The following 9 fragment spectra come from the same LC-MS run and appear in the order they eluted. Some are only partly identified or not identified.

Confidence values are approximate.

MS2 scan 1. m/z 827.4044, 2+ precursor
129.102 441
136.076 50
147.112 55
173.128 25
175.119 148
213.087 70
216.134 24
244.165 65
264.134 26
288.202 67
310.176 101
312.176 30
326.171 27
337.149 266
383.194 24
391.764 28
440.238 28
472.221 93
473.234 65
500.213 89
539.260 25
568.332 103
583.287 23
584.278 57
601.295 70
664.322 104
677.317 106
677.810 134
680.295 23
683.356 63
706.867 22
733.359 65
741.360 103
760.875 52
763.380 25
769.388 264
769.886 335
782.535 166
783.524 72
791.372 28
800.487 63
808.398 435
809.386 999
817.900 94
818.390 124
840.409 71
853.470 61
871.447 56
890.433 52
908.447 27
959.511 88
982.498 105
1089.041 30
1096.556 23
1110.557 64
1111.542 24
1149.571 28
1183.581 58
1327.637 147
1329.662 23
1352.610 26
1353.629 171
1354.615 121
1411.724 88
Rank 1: DPIGSSNEAVDKQHR with an M+1 precursor
Confidence: high
Modifications: none
From protein: Transient receptor ion channel domain-containing protein (100121718, A0A7M7IXE4)
Residues whose order the peaks leave open: A9-V10
Marked peaks:
mz,ion
769.886,y14^2+ isotope
769.388,y14^2+
175.119,y1
1327.637,y12
818.390,prec-NH3^2+
982.498,y8
664.322,y12^2+
568.332,y4
817.900,prec-H2O^2+
213.087,b2
683.356,y5
853.470,y7
1183.581,y10
760.875,y14-NH3^2+
312.176,y2
440.238,y3
326.171,b3
383.194,b4
583.287,y10-H2O^2+
1096.556,y9

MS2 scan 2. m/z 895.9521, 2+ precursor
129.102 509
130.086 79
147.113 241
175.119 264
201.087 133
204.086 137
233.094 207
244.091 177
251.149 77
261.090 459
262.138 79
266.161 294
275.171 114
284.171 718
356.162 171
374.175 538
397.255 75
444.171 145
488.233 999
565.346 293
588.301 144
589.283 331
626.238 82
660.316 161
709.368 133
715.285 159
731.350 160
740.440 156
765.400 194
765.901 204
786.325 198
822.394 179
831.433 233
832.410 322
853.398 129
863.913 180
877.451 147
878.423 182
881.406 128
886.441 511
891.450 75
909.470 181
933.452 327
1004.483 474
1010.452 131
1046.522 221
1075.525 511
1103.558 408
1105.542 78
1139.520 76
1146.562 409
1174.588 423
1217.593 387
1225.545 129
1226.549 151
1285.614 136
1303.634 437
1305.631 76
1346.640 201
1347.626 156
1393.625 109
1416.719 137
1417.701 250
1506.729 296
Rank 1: EMLIEAGHEQSPAIHK with an M+1 precursor
Confidence: high
Modifications: none
Residues whose order the peaks leave open: E1-M2, Q10-S11, P12-A13
Marked peaks:
mz,ion
284.171,y2
374.175,b3
886.441,prec-H2O^2+
129.102,y1-H2O
261.090,b2
1303.634,y12
1174.588,y11
1103.558,y10
1506.729,b14
266.161,y2-H2O
565.346,y5
147.113,y1
1046.522,y9
233.094,a2
765.901,y14^2+ isotope
765.400,y14^2+
909.470,y8
822.394,b15^2+
356.162,b3-H2O
1226.549,b11 isotope
1416.719,y13
1285.614,y12-H2O
201.087,internal EA
1010.452,b9
1225.545,b11
881.406,b8
1393.625,b13
130.086,y1-NH3
251.149,internal IH
397.255,y3

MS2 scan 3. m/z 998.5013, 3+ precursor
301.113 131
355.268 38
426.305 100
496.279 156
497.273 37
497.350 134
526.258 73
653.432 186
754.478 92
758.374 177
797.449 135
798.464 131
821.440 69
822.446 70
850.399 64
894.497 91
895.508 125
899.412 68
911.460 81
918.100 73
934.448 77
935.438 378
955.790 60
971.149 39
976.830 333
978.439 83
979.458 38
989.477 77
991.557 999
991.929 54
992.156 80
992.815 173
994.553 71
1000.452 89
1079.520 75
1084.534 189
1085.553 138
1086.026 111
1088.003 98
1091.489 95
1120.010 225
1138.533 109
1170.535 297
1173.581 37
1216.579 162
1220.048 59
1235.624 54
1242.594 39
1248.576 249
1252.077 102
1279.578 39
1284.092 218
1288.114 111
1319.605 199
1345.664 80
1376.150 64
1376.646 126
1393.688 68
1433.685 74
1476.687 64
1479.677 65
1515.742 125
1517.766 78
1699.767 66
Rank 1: KLLAAGVTGPEGHEM[Oxidation]SRPEEVEAEAVNR with an M+1 precursor
Confidence: fairly high
Modifications: oxidation on M15
Residues whose order the peaks leave open: K1-L2, P10-E11, G12-R17, P18-R28
Marked peaks:
mz,ion
976.830,prec-CH4SO^3+
1170.535,y21^2+
1248.576,y23^2+
1120.010,y20^2+
1284.092,y24^2+
1319.605,y25^2+
653.432,b7
1216.579,y23-CH4SO^2+
497.350,b5
1376.646,y26^2+ isotope
1138.533,y21-CH4SO^2+
426.305,b4
1088.003,y20-CH4SO^2+
1091.489,y19^2+
754.478,b8
978.439,y17^2+
992.156,prec-H2O^3+
1376.150,y26^2+
1220.048,y22^2+
1242.594,y11
355.268,b3

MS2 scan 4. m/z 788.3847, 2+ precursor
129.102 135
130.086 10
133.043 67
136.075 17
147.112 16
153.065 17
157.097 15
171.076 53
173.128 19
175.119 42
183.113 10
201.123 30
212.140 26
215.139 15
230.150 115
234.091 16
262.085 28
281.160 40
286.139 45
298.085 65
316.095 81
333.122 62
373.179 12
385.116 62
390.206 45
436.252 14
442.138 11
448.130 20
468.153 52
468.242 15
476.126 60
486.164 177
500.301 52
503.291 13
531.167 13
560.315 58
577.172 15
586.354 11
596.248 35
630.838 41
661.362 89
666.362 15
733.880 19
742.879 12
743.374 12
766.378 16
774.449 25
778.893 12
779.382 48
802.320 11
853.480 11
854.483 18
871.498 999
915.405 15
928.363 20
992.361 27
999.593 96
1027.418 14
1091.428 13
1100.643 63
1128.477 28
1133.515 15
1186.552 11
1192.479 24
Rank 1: C[Pyro-carbamidomethyl]TAC[Carbamidomethyl]TKPITGIGGTR
Confidence: medium
Marked peaks:
mz,ion
871.498,y9
230.150,internal TK
999.593,y10
661.362,y7
316.095,b3
133.043,C(cam) immonium
298.085,b3-H2O
1100.643,y11
333.122,internal TAC[Carbamidomethyl]
476.126,b4
560.315,y6
500.301,y10^2+
779.382,prec-H2O^2+
390.206,y4
175.119,y1
630.838,y12^2+
262.085,internal C[Carbamidomethyl]T
212.140,internal TK-H2O
774.449,y8
448.130,a4
234.091,internal C[Carbamidomethyl]T-CO
215.139,internal IT
577.172,b5
915.405,b8
666.362,y13^2+
436.252,y9^2+
503.291,y5
373.179,y4-NH3
853.480,y9-H2O
802.320,b7
1186.552,b11

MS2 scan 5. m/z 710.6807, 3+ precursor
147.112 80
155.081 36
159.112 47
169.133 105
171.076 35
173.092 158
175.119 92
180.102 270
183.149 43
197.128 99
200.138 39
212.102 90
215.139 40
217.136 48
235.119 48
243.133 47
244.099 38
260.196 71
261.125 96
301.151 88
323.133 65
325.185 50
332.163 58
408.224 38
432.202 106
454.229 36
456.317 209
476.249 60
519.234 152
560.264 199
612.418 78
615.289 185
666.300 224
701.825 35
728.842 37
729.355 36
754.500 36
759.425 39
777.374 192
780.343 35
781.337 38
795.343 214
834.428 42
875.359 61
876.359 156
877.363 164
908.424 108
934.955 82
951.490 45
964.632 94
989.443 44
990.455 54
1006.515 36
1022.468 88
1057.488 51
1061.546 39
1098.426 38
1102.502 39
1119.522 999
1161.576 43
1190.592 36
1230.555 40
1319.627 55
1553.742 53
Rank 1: LM[Oxidation]AMIPHEESNTTSDPVIK with an M+1 precursor
Confidence: high
Modifications: oxidation on M2
From protein: Achaete scute target 1 (A0A7M7QZ20)
Residues whose order the peaks leave open: L1-M2, M4-I5, S10-T12, T13-D15, P16-V17
Marked peaks:
mz,ion
456.317,y4
777.374,y14^2+
197.128,b2-CH4SO
261.125,b2
934.955,y17^2+
147.112,y1
260.196,y2
332.163,b3
1319.627,y12
1553.742,y14
1061.546,y10
759.425,y7
728.842,y13^2+
1190.592,y11

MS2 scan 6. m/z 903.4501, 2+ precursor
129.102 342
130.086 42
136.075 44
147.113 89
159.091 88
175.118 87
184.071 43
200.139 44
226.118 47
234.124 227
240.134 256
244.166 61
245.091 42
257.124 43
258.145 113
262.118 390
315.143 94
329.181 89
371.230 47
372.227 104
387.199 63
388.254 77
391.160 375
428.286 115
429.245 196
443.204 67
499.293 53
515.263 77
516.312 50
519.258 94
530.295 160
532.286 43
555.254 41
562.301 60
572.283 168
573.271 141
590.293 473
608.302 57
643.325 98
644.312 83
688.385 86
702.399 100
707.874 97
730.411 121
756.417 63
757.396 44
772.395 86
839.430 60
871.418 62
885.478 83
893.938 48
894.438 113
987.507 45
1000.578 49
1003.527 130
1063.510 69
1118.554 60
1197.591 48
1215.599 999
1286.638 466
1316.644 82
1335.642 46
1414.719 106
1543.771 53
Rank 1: NFEKAPDSWSLTGPQK with an M+1 precursor
Confidence: high
Modifications: none
Residues whose order the peaks leave open: N1-F2, S8-W9, S10-L11, P14-Q15
Marked peaks:
mz,ion
1215.599,y11
590.293,b5
1286.638,y12
262.118,b2
391.160,b3
129.102,y1-H2O
234.124,a2
429.245,y4
572.283,b5-H2O
530.295,y5
573.271,b5-NH3
1003.527,y9
730.411,y7
894.438,prec-NH3^2+
258.145,y2-NH3
1414.719,y13
372.227,y3
707.874,y13^2+
519.258,b4
329.181,internal EKA
147.113,y1
159.091,W immonium
772.395,y14^2+
562.301,a5
1118.554,y10
608.302,y11^2+
1543.771,y14
893.938,prec-H2O^2+
1197.591,y11-H2O
226.118,internal PQ
200.139,internal KA
245.091,b2-NH3
130.086,y1-NH3

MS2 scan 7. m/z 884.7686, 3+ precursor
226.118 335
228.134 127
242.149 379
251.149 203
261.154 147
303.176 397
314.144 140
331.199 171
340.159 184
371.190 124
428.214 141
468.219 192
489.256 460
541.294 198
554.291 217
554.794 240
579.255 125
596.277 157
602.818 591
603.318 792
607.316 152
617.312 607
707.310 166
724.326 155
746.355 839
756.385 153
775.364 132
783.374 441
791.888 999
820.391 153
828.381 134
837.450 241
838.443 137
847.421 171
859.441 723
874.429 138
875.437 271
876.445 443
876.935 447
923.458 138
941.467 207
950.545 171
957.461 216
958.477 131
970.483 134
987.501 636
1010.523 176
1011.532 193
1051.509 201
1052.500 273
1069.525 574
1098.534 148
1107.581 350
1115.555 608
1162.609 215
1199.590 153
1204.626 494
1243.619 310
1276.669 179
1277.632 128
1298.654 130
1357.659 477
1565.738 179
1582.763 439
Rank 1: LQEGLSQGQQPQNQQQLEQWQR with an M+1 precursor
Confidence: high
Modifications: none
From protein: Trichohyalin (100123358, A0A7M7IVG6)
Residues whose order the peaks leave open: L1-Q2, S6-Q7, G8-Q9, P11-Q12, Q21-R22
Marked peaks:
mz,ion
791.888,y12^2+
746.355,y5
859.441,y6
987.501,y7
1115.555,y8
617.312,y4
1069.525,b10
1357.659,y10
489.256,y3
783.374,y12-NH3^2+
1582.763,y12
303.176,y2
242.149,b2
226.118,internal QP
1243.619,y9
1052.500,b10-NH3
941.467,b9
1051.509,b10-H2O
541.294,b5
468.219,internal QPQN
340.159,internal PQN
1565.738,y12-NH3
596.277,internal PQNQQ
756.385,b7
1098.534,y8-NH3
428.214,b4
314.144,internal QGQ
923.458,b9-H2O
970.483,y7-NH3
371.190,b3

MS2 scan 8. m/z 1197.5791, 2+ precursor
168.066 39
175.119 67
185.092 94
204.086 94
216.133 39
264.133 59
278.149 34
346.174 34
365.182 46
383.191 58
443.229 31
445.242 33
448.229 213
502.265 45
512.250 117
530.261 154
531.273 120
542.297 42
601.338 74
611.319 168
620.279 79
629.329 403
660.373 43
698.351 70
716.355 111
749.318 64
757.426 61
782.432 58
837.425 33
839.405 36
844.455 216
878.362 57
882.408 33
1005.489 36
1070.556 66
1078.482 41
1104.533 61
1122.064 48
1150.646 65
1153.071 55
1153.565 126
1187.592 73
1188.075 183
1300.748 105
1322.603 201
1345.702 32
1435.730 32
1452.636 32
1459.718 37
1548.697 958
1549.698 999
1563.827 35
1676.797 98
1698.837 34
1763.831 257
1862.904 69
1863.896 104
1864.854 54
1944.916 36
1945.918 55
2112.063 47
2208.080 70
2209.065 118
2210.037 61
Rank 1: SPPTFVSKPEPFTVEEGDWSR with an M+2 precursor
Confidence: high
Modifications: none
Residues whose order the peaks leave open: P3-T4, P9-E10, P11-F12, T13-V14, G17-D18, W19-S20
Marked peaks:
mz,ion
1549.698,y13 isotope
1548.697,y13
629.329,b6
1763.831,y15
844.455,b8
448.229,y3
1322.603,y11
1188.075,prec-NH3^2+
611.319,b6-H2O
530.261,b5
1153.565,y20^2+ isotope
2209.065,y19 isotope
512.250,b5-H2O
716.355,b7
1863.896,y16 isotope
1676.797,y14
185.092,b2
620.279,y5
601.338,a6
1187.592,prec-H2O^2+
2208.080,y19
698.351,b7-H2O
1862.904,y16
175.119,y1
1070.556,b10
749.318,y6
1104.533,y19^2+
264.133,b3-H2O
383.191,b4
878.362,y7
1945.918,b18 isotope
1153.071,y20^2+
365.182,b4-H2O
502.265,a5
660.373,internal PTFVSK
542.297,internal PPTFV
1078.482,y9
216.133,internal SK
1944.916,b18
1005.489,y17^2+
346.174,internal PTF
882.408,y15^2+
445.242,internal PTFV
443.229,internal PPTF

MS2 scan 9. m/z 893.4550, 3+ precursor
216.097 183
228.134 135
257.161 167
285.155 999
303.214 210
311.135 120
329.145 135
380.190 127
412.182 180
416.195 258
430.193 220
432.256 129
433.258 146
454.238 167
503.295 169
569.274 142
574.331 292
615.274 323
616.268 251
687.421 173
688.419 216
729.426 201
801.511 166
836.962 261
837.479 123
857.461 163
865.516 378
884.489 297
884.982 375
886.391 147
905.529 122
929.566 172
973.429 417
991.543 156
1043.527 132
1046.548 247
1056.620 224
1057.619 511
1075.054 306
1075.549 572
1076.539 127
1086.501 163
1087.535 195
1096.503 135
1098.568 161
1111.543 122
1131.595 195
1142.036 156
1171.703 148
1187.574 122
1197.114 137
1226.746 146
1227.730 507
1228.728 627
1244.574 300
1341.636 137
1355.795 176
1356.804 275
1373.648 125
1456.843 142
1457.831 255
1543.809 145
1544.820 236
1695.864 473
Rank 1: NGLMLGPNGKPLLQGTLSSETC[Carbamidomethyl]YVK with an M+1 precursor
Confidence: medium
Alternative assignments: NGLMLGPN[Deamidated]GKPLLQGTLSSETC[Carbamidomethyl]YVK, very low
Marked peaks (top candidate):
mz,ion
285.155,b3
1075.549,y20^2+ isotope
1695.864,y15
973.429,y8
1075.054,y20^2+
1244.574,y11
416.195,b4
1046.548,y19^2+
1131.595,y21^2+
257.161,a3
886.391,y7
569.274,y4
1197.114,y22^2+

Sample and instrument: The sample was sourced from Nasonia vitripennis. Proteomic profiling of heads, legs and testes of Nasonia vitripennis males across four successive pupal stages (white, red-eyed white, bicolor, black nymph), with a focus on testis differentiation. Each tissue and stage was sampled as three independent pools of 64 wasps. The protein sample was treated with trypsin for digestion. Instrument = Q Exactive HF.